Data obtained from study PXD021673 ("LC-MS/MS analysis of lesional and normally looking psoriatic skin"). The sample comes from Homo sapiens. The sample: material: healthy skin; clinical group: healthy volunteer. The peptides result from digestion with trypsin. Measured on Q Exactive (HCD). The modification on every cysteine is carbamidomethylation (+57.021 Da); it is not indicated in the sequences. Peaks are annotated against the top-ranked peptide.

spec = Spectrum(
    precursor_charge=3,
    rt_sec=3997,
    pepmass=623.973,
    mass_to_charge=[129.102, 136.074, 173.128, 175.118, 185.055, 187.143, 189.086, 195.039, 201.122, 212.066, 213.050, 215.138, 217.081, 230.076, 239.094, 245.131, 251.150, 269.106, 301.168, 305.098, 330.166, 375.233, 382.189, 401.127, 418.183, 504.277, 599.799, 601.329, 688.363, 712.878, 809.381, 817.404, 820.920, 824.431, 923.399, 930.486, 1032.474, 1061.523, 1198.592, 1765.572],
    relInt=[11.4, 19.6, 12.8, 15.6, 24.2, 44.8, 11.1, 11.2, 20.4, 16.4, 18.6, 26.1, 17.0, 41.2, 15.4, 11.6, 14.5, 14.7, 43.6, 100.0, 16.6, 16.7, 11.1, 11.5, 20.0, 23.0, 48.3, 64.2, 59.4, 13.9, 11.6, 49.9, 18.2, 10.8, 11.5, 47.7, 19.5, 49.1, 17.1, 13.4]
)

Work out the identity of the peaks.
y1: 175.12
y3: 375.23
y4: 504.28
y5: 601.33
y5^2: 301.17
y6: 688.36
y7: 817.40
y8: 930.49
y9: 1061.52
y10: 1198.59
y10^2: 599.80
y12^2: 712.88
y14^2: 820.92
b2: 230.08
b7: 809.38
b2-H2O: 212.07
b2-NH3: 213.05
b8-NH3: 923.40
int. SL-CO: 173.13
int. SE-CO: 189.09
int. SL: 201.12
int. SE: 217.08
int. ML: 245.13
int. LH: 251.15
int. HM: 269.11
int. SEL: 330.17
int. LHM: 382.19

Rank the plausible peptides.
DNSELLHMLESPESLR [near certain]

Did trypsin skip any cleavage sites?
Zero.

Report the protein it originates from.
Polyadenylate-binding protein 1 (PABPC1, P11940), residues 589 to 604 (other genes whose proteins hold it: 1).

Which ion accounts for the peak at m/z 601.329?
m/z 601.329 represents y5, namely the last 5 residues (PESLR), charge 1+.

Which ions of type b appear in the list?
b2 and b7.